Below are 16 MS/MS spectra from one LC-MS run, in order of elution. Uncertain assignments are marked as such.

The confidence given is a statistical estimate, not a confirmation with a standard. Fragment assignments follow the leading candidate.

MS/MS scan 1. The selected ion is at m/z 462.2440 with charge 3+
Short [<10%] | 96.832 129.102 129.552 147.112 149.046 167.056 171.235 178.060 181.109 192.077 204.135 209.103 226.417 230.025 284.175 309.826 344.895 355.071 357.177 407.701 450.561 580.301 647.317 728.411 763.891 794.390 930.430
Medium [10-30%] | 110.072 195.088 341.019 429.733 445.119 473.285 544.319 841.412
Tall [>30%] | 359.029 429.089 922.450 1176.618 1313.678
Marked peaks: 473.285 y5+; 544.319 y6+; 1176.618 y11+; 1313.678 y12+; 209.103 b2+; 357.177 b6++; 841.412 b7+; 580.301 y11-NH3++; 181.109 a2+; 110.072 Imm-H
Likeliest peptide: AHQRGYQAGIAGR, probability 90%
Modified residues: none
Share of listed intensity explained: 27%

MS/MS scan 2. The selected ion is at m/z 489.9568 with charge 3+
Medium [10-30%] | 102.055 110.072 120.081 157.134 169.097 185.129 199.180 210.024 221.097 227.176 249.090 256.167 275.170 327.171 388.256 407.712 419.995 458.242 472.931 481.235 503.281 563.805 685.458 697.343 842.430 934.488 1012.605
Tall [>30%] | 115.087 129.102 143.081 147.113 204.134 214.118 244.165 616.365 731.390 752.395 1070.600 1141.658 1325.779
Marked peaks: 147.113 y1+; 244.165 y2+; 1141.658 y10+; 1325.779 y12+; 143.081 b2+; 214.118 b3+; 129.102 y1-H2O+; 752.395 b8-NH3+; 115.087 a2+; 157.134 AL-CO internal; 185.129 AL internal; 256.167 AAL internal; 102.055 Imm-E
Likeliest peptide: AAALANKELQTIPK, probability 90%
Modified residues: none
Share of listed intensity explained: 52%

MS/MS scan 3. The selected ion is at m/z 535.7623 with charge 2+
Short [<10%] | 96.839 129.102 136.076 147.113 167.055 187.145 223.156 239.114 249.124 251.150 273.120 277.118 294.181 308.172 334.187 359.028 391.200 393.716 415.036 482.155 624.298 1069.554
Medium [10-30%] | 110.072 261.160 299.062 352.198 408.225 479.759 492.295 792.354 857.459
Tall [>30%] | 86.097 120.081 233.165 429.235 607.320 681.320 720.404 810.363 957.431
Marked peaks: 147.113 y1+; 294.181 y2+; 408.225 y3+; 624.298 y5+; 681.320 y6+; 810.363 y7+; 957.431 y8+; 261.160 b2+; 129.102 y1-H2O+; 391.200 y3-NH3+; 792.354 y7-H2O+; 233.165 a2+; 249.124 FE-CO internal; 277.118 FE internal; 86.097 Imm-L/I; 120.081 Imm-F
Likeliest peptide: LFEGSENFK, probability 99%
Modified residues: none
Share of listed intensity explained: 59%
Looks chimeric with: LTHIDFVRA [z=2] - 352.198 b3+; 492.295 y4+; 607.320 y5+; 720.404 y6+; 857.459 y7+

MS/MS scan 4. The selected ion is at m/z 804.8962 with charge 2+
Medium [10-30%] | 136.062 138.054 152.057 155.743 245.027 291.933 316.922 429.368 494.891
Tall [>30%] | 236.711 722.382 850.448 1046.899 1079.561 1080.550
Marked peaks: 722.382 y6+; 850.448 y7+; 1079.561 y9+
Likeliest peptide: QSWQTQQPSLYSR, probability 90%
Modified residues: none
Share of listed intensity explained: 39%

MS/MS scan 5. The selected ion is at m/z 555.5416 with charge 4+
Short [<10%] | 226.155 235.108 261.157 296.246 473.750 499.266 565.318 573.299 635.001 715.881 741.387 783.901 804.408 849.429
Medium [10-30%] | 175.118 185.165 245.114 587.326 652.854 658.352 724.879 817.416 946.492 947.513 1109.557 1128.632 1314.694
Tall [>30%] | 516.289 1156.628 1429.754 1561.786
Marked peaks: 175.118 y1+; 516.289 y4+; 587.326 y5+; 658.352 y6+; 946.492 b8+; 473.750 b8++; 1156.628 b10+; 1561.786 b14+; 499.266 y4-NH3+; 1429.754 b13-H2O+; 1128.632 a10+; 235.108 AY internal; 261.157 IF internal
Likeliest peptide: RVFAYATHPIFSGNAANNLR, probability 90%
Modified residues: none
Share of listed intensity explained: 65%

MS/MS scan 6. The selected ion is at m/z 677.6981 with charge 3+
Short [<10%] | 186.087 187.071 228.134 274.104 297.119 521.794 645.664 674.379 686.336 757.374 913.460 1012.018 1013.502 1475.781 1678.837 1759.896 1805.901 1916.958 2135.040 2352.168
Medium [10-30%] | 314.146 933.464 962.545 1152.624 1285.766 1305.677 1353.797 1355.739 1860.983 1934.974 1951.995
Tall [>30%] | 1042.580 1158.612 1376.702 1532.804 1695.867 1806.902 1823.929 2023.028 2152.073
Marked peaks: 962.545 y8+; 1285.766 y11+; 1759.896 y15+; 1860.983 y16+
Likeliest peptide: VATTDEEPILGQTYLPRK, probability 60%
Looks chimeric with: AVGESLEAQQYGVAFPKGSDELREK [z=4] - 228.134 b3+; 674.379 y5+; 686.336 b7+; 757.374 b8+; 933.464 y8+; 1158.612 y10+; 1305.677 y11+; 1475.781 y13+; 1532.804 y14+; 1695.867 y15+; 1823.929 y16+; 1951.995 y17+; 2023.028 y18+; 2152.073 y19+; 2352.168 y21+

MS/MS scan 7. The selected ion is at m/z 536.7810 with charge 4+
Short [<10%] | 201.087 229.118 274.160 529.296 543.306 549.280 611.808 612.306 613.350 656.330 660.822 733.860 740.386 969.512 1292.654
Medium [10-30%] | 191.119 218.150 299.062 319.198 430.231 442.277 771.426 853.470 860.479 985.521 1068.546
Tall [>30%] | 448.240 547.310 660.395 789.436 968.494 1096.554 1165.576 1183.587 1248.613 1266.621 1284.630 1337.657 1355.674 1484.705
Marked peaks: 218.150 y2+; 319.198 y3+; 448.240 y4+; 547.310 y5+; 274.160 y5++; 660.395 y6+; 789.436 y7+; 860.479 y8+; 740.386 b6+; 853.470 b7+; 968.494 b8+; 1096.554 b9+; 1183.587 b10+; 1284.630 b11+; 1355.674 b12+; 1484.705 b13+; 430.231 y4-H2O+; 529.296 y5-H2O+; 771.426 y7-H2O+; 1165.576 b10-H2O+; 1266.621 b11-H2O+; 1337.657 b12-H2O+; 733.860 b13-H2O++; 191.119 a2+; 201.087 AE internal; 229.118 ID internal
Likeliest peptide: AFDHRLIDQSTAEIVETAK, probability 99%
Modified residues: none
Share of listed intensity explained: 83%

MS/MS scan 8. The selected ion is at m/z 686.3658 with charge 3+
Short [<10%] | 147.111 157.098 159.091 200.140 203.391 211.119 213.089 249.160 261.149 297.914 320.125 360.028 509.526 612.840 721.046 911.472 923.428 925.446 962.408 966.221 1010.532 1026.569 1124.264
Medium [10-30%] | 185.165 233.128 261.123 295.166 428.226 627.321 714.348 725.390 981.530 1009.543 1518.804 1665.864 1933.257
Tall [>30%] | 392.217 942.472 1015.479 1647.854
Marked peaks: 295.166 y2+; 392.217 y3+; 725.390 b7+; 1009.543 b10+; 612.840 b12++; 1665.864 b16+; 211.119 b2-NH3+; 1647.854 b16-H2O+; 159.091 Imm-W
Likeliest peptide: ARLPATDGQVKSPAWSPYL, probability 90%
Modified residues: none
Share of listed intensity explained: 31%

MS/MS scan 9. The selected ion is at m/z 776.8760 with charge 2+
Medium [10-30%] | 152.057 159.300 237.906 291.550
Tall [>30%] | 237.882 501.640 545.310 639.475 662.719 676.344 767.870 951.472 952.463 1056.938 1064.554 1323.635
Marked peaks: 545.310 y4+; 676.344 y5+; 951.472 y7+; 1064.554 y8+; 1323.635 y11+; 767.870 prec-H2O++
Likeliest peptide: QTSGDLFQMEQIR, probability 90%
Modified residues: none
Share of listed intensity explained: 54%

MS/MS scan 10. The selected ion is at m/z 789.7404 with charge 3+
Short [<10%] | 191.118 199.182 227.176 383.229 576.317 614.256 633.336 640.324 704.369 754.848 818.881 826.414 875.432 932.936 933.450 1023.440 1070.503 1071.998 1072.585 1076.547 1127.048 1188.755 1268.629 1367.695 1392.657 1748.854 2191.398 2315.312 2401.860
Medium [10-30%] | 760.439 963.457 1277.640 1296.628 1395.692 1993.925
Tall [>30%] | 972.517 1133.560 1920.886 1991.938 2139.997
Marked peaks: 576.317 y5+; 760.439 y7+; 972.517 y9+; 633.336 b5+; 704.369 b6+; 963.457 b9+; 1076.547 b10+; 1133.560 b11+; 1296.628 b12+; 1395.692 b13+; 1991.938 b19-NH3+; 1268.629 a12+; 1367.695 a13+
Likeliest peptide: RYAEIASGDLGYVPDALGC[Carbamidomethyl]VLK, probability 90%
Modified residues: carbamidomethylation on C19
Share of listed intensity explained: 53%

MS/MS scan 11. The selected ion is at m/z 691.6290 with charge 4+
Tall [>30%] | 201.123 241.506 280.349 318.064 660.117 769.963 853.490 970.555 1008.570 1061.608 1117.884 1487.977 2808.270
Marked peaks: 970.555 y8+; 769.963 y13++; 1061.608 y18++
Likeliest peptide: AVLGDDAPVNSWDLVLKPENLEKLK, probability 60%

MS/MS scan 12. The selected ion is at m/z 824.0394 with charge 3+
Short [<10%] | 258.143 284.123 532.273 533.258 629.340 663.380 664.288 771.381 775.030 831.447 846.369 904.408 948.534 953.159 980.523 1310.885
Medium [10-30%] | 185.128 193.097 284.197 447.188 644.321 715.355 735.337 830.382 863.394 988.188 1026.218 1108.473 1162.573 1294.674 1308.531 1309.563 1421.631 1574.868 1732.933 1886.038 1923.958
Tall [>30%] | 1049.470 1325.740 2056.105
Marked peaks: 533.258 y4+; 664.288 y5+; 735.337 y6+; 863.394 y7+; 1049.470 y8+; 1162.573 y9+; 644.321 b5+; 715.355 b6+; 830.382 b7+; 1108.473 b9+; 1308.531 b11+; 1421.631 b12+; 258.143 y2-H2O+; 846.369 y7-NH3+
Likeliest peptide: REMNIADYDAELWQAMEQEK, probability 99%
Modified residues: none
Share of listed intensity explained: 35%

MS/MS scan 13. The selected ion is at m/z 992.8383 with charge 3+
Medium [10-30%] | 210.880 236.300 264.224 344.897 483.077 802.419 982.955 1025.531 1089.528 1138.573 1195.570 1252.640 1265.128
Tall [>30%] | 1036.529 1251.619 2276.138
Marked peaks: 802.419 y7+; 1036.529 y9+; 1251.619 y12+; 2276.138 b22+; 1138.573 b22++
Likeliest peptide: FGFPAQNIVHTESLALGSASFTPMQVAR, probability 60%

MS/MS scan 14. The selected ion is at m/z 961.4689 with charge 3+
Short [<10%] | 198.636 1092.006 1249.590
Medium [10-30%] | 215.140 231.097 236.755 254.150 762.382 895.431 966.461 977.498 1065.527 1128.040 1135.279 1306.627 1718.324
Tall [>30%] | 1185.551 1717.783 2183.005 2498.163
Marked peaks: 762.382 y7+; 2183.005 y19+; 1092.006 y19++; 2498.163 y22+; 1249.590 y22++; 254.150 b3-H2O+
Likeliest peptide: VATLEDATEMVNLYRDALDAGEC[Carbamidomethyl]VVK, probability 60%

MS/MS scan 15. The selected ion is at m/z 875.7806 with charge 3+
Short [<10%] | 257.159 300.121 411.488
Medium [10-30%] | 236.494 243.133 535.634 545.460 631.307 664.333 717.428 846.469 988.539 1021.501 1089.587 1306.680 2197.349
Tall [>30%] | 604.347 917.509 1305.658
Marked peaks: 604.347 y6+; 717.428 y7+; 846.469 y8+; 917.509 y9+; 988.539 y10+; 1089.587 y11+; 1305.658 y13+; 243.133 b2+; 631.307 b6+; 1021.501 b9+
Likeliest peptide: IETGMVYINWLTDTAAELPFGGVK, probability 90%
Modified residues: none
Share of listed intensity explained: 73%

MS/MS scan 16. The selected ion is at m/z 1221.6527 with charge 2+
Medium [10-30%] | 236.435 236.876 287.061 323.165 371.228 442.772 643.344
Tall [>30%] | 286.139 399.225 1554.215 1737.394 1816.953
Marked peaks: 1816.953 y17+; 286.139 b3+; 399.225 b4+; 371.228 y3-NH3+; 643.344 PFVEGL internal
Likeliest peptide: AVDLVQPFVEGLADIVDMAAIQK, probability 60%

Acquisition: Taxonomy: Salmonella enterica subsp. enterica serovar Typhimurium str. 14028S. The sample: strain: 14028s (NCTC 12023); genotype: wild type; material: whole cell lysate; treatment: growth temperature 20 °C; medium: LB medium. Proteins were subjected to digestion with trypsin. Instrument | Q Exactive.